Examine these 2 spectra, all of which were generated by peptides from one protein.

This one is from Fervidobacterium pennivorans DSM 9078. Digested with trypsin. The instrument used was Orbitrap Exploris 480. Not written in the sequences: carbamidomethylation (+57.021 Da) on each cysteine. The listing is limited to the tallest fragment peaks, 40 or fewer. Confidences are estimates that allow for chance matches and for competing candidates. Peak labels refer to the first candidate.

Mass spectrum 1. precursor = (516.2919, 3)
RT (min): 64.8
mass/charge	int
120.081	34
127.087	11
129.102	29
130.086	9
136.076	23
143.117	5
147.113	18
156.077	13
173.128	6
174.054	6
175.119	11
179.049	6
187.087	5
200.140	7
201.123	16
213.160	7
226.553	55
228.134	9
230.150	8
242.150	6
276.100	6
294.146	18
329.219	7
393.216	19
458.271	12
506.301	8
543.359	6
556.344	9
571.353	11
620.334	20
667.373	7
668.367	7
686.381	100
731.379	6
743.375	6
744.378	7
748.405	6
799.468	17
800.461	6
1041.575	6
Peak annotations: [(129.102, "y1-H2O"), (130.086, "y1-NH3"), (147.113, "y1"), (200.140, "internal NI-CO"), (213.160, "internal IV"), (228.134, "internal NI"), (230.150, "y2-CH4SO"), (242.150, "internal LQ"), (294.146, "y2"), (329.219, "y3-CH4SO"), (393.216, "y3"), (458.271, "b4"), (506.301, "y4"), (543.359, "a5"), (556.344, "y5-CH4SO"), (571.353, "b5"), (620.334, "y5"), (668.367, "b6-H2O"), (686.381, "b6"), (731.379, "y6-NH3"), (748.405, "y6"), (799.468, "b7"), (1041.575, "b9")]
Best match: SRITLDLQNIVM(+15.99)K (confidence 99%)

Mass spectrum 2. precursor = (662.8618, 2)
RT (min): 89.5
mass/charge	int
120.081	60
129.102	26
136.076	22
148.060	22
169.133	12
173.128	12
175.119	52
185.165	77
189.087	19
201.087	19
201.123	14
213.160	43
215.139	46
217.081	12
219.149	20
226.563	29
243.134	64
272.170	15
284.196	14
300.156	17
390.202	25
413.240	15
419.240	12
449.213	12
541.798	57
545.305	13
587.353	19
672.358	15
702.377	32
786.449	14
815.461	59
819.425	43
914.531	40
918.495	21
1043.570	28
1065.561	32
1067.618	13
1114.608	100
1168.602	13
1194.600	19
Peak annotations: [(120.081, "immonium F"), (175.119, "y1"), (215.139, "a2"), (243.134, "b2"), (272.170, "y2"), (390.202, "b3"), (419.240, "y3"), (541.798, "y8^2"), (672.358, "y5-NH3"), (819.425, "y6-NH3"), (918.495, "y7-NH3"), (1065.561, "y8-NH3"), (1194.600, "y9-NH3")]
Best match: IEFVFNRFPR (confidence 99%)

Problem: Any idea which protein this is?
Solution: Chemotaxis protein CheA (Ferpe_0477, H9UAS3).

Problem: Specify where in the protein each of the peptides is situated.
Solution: SRITLDLQNIVMK (347-359), IEFVFNRFPR (365-374).

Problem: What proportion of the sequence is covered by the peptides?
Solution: The coverage comes to 23 of 681 residues, or 3%.